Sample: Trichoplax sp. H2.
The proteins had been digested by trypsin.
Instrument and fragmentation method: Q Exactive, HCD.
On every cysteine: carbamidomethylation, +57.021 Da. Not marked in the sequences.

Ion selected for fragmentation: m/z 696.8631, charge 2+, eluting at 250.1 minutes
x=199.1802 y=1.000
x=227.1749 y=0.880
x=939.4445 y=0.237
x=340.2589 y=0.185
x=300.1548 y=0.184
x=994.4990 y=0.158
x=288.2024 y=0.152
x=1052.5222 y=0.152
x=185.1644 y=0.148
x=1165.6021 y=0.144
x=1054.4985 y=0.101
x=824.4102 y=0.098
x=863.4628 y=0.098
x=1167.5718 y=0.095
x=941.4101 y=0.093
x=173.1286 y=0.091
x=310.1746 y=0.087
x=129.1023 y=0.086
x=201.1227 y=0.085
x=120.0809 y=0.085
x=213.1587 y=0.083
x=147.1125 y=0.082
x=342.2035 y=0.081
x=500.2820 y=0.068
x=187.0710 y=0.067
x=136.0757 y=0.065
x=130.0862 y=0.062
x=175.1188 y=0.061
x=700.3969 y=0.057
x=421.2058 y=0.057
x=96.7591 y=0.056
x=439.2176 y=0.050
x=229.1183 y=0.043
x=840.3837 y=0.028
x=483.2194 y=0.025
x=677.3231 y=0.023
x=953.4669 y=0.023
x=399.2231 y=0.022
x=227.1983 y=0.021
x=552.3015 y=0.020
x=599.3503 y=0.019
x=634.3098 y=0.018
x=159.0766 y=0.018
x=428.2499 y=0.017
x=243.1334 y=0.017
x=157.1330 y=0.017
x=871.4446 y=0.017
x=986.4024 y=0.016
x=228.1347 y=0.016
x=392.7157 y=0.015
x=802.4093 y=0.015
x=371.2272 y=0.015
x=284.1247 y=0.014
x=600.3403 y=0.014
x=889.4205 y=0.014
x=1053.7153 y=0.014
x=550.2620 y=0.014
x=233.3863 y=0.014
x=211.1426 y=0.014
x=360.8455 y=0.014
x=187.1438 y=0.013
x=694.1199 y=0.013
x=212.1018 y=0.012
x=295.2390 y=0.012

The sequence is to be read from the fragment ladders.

With m/z 696.8631 and charge 2+, the precursor has a neutral mass of 1391.712 Da.

Take water plus a proton (19.018) as the start and read the y series from the C-terminus:
y1 175.1188: +156.1010 = R
y2 288.2024: +113.0836 = L/I
y4 500.2820: +212.0796 = a gap, perhaps D + P
y5 599.3503: +99.0683 = V
y6 700.3969: +101.0466 = T
y7 863.4628: +163.0659 = Y
y8 994.4990: +131.0362 = M
From the final y ion to the full peptide (MH+): 398.22 = an unread stretch

b series, reading in from the N-terminus, initial value a proton (1.007):
b? 187.0710: +186.0637 = a gap, perhaps W, or A + D, or E + G
b? 300.1548: +113.0838 = L/I
b? 399.2231: +99.0683 = V

These steps get as far as (186.0637 Da)LVMYTV(212.0796 Da)LR, leaving the gaps open. Each L may be isoleucine.

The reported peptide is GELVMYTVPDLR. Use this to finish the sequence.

GE weighs 186.064, for the gap of 186.0637.
PD weighs 212.080, for the gap of 212.0796.
Whole peptide: calculated 1391.712 Da, measured 1391.712.

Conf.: 0.99
Interpreted peaks: Y immonium 136.0757; a2 159.0766; y1 175.1188; b2 187.0710; y2 288.2024; b3 300.1548; a4 371.2272; b4 399.2231; y4 500.2820; y5 599.3503; y6 700.3969; y7 863.4628; y8 994.4990